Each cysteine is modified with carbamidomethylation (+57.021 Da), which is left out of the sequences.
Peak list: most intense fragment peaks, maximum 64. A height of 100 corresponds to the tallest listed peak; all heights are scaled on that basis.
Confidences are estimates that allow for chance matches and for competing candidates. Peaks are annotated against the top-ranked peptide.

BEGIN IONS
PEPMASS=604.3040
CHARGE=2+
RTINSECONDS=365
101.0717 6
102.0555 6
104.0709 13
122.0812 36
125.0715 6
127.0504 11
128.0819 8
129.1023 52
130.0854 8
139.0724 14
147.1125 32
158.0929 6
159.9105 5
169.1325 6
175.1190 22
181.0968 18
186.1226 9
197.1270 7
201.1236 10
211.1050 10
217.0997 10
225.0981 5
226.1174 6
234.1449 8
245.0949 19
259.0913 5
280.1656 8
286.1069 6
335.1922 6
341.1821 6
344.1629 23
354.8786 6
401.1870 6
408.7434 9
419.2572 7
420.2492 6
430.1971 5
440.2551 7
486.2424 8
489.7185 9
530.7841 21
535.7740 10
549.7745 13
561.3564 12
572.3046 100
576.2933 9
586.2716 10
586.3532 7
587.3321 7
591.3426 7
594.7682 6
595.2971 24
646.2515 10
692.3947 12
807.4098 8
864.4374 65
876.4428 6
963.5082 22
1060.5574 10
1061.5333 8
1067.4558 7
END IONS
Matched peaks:
ion	m/z
y1-H2O	129.1023
y1-NH3	130.0854
y1	147.1125
b2-CH4SO	181.0968
a2	217.0997
b2	245.0949
b3-CH4SO	280.1656
b3	344.1629
b4	401.1870
y4	419.2572
y11^2	530.7841
precursor-CH4SO^2	572.3046
y6	591.3426
precursor-H2O^2	595.2971
y7	692.3947
y8	807.4098
y9	864.4374
y10	963.5082
y11	1060.5574
Shortlist:
1) M[+15.9949]PVGDTTASGKK	99%
Mods: oxidation on M1
Chemical formula: C49H86N14O19S
Precursor mass error: +1.7 ppm
Organism: Marchantia polymorpha
Order not shown by the fragments: T7-A8, S9-K11

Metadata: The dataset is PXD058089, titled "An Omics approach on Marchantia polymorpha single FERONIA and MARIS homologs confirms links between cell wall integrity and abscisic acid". Organism: Marchantia polymorpha. Sample conditions: run type: fraction series; material: thallus with rhizoids; pooled conditions: Tak-1, Tak-2, Mpfer-1, Mpmri-1; extract: strong cation exchange fractionation; fraction: SCX fraction 6. The digest was prepared with trypsin. Instrument and fragmentation method: Q Exactive Plus, HCD.